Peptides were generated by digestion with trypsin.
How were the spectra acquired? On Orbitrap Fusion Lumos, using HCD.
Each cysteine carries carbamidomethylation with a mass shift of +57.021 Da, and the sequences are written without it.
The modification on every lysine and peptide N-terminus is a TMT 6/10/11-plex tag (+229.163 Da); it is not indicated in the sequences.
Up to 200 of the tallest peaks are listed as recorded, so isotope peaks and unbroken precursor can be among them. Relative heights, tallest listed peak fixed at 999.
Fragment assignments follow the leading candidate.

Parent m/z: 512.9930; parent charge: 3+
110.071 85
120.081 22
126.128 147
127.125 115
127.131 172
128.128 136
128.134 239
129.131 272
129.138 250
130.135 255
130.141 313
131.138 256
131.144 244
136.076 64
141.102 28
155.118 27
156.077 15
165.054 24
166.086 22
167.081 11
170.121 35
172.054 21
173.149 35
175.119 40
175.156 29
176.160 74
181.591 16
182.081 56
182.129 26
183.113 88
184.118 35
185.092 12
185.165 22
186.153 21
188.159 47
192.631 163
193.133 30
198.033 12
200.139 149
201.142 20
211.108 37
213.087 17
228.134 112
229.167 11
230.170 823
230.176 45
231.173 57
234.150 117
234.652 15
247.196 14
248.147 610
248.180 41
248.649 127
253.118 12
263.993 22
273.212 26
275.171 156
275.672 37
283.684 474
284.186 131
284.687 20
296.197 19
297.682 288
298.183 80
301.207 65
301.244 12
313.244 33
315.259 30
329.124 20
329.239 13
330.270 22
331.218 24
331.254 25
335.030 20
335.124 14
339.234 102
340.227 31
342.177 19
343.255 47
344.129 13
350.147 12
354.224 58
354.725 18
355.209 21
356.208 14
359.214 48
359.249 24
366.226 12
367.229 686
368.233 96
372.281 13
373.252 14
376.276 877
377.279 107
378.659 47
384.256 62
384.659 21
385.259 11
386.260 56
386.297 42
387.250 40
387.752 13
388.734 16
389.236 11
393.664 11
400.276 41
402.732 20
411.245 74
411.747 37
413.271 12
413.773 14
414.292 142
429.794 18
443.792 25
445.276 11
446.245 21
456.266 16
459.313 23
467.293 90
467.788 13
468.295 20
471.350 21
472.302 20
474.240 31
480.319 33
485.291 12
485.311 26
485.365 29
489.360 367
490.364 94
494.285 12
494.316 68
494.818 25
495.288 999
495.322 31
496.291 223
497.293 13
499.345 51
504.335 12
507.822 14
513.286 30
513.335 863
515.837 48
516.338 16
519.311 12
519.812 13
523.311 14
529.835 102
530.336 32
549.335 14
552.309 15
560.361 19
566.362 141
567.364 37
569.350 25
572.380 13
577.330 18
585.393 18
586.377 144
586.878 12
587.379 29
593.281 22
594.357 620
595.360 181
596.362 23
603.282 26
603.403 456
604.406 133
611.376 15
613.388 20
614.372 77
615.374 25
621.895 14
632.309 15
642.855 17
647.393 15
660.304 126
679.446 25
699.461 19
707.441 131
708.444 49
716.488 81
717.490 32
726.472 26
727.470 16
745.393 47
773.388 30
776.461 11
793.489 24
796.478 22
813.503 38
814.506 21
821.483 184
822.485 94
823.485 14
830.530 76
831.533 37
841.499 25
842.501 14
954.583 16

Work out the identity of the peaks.
110.071 imm. H, 126.128 tag reporter, 127.125 tag reporter, 127.131 tag reporter, 128.128 tag reporter, 128.134 tag reporter, 129.131 tag reporter, 129.138 tag reporter, 130.135 tag reporter, 130.141 tag reporter, 131.138 tag reporter, 131.144 tag reporter, 200.139 internal-QV-CO, 201.142 internal-QV-CO isotope, 228.134 internal-QV, 230.170 cleaved tag, 231.173 cleaved tag isotope, 248.147 b(2)++, 248.649 b(2)++ isotope, 297.682 b(3)++, 298.183 b(3)++ isotope, 339.234 a(1), 342.177 internal-NIN, 354.224 b(4)++, 354.725 b(4)++ isotope, 359.249 y(1)-NH3, 367.229 b(1), 368.233 b(1) isotope, 376.276 y(1), 377.279 y(1) isotope, 402.732 b(5)-NH3++, 411.245 b(5)++, 411.747 b(5)++ isotope, 467.293 a(2), 467.788 b(6)++, 468.295 a(2) isotope, 471.350 y(2)-H2O, 489.360 y(2), 490.364 y(2) isotope, 495.288 b(2), 496.291 b(2) isotope, 497.293 b(2) 2nd isotope, 566.362 a(3), 567.364 a(3) isotope, 577.330 b(3)-NH3, 585.393 y(3)-H2O, 586.377 y(3)-NH3, 587.379 y(3)-NH3 isotope, 594.357 b(3), 595.360 b(3) isotope, 596.362 b(3) 2nd isotope, 603.403 y(3), 604.406 y(3) isotope, 679.446 a(4), 699.461 y(4)-NH3, 707.441 b(4), 708.444 b(4) isotope, 716.488 y(4), 717.490 y(4) isotope, 793.489 a(5), 813.503 y(5)-NH3, 814.506 y(5)-NH3 isotope, 821.483 b(5), 822.485 b(5) isotope, 823.485 b(5) 2nd isotope, 830.530 y(5), 831.533 y(5) isotope

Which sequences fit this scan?
HQVININLK, very high

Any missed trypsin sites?
None.

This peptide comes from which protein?
Glutathione S-transferase omega-1 (GSTO1, Q9N1F5), residues 49 to 57; number of other genes with the same peptide: 8.

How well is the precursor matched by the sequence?
Calculated m/z 512.9924 implies an error of +1.2 ppm.